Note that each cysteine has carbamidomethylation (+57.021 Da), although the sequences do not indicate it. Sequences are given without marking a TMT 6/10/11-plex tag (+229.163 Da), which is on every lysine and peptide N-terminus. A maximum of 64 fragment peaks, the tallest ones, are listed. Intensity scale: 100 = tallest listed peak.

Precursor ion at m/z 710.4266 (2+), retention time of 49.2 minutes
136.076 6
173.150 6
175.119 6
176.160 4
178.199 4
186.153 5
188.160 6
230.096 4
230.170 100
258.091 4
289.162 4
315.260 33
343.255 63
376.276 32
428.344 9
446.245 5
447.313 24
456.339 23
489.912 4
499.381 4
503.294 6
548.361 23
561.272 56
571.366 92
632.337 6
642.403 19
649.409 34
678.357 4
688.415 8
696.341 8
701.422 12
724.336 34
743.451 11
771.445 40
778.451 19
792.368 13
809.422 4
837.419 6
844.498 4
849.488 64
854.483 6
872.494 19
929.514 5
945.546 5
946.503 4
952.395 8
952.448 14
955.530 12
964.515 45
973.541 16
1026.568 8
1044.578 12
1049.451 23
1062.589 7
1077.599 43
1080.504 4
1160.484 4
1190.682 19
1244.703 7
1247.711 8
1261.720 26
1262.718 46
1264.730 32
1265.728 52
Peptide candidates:
  LIDAETTAK - 0.99
Modifications: only the fixed ones
Elemental formula: C57[13C]8H112N12[15N]2O20
Precursor mass error: +0.0 ppm
Share of listed intensity explained: 63%
Bond coverage: 8 of 8
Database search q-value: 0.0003
Protein match: Triokinase/FMN cyclase (Tkfc, Q8VC30)
Residues: 326-334
Neutral mass: 1418.839 Da
Marked peaks:
136.076 6 n/a
173.150 6 n/a
175.119 6 n/a
176.160 4 n/a
178.199 4 n/a
186.153 5 n/a
188.160 6 n/a
230.096 4 n/a
230.170 100 tag ion
258.091 4 n/a
289.162 4 n/a
315.260 33 a1
343.255 63 b1
376.276 32 y1
428.344 9 a2
446.245 5 n/a
447.313 24 y2
456.339 23 b2
489.912 4 n/a
499.381 4 n/a
503.294 6 n/a
548.361 23 y3
561.272 56 n/a
571.366 92 b3
632.337 6 n/a
642.403 19 b4
649.409 34 y4
678.357 4 n/a
688.415 8 n/a
696.341 8 n/a
701.422 12 prec-H2O++
724.336 34 n/a
743.451 11 a5
771.445 40 b5
778.451 19 y5
792.368 13 n/a
809.422 4 n/a
837.419 6 n/a
844.498 4 a6
849.488 64 y6
854.483 6 b6-H2O
872.494 19 b6
929.514 5 n/a
945.546 5 a7
946.503 4 y7-H2O
952.395 8 n/a
952.448 14 n/a
955.530 12 b7-H2O
964.515 45 y7
973.541 16 b7
1026.568 8 b8-H2O
1044.578 12 b8
1049.451 23 n/a
1062.589 7 n/a
1077.599 43 y8
1080.504 4 n/a
1160.484 4 n/a
1190.682 19 n/a
1244.703 7 n/a
1247.711 8 n/a
1261.720 26 n/a
1262.718 46 n/a
1264.730 32 n/a
1265.728 52 n/a
Likely interfering peptide: TDDYLDQPCCETINR [z=3] - y1 175.119, y2 289.162, b2 446.245, y4 503.294, b3 561.272, y5 632.337, b4 724.336, y6 792.368, b5 837.419, y7 952.395, b6 952.448, y8 1049.451, b7 1080.504

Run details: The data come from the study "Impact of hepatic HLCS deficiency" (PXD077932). Source organism: Mus musculus. Experimental condition: run type: fraction series; material: liver; genotype: Hlcs floxed; time: 24 h fasted; tmt mix: eGFP-injected control and iCre-injected Hlcs liver knockout; fraction: 3. The sample was digested using trypsin. Recorded with HCD fragmentation (instrument: Orbitrap Fusion Lumos).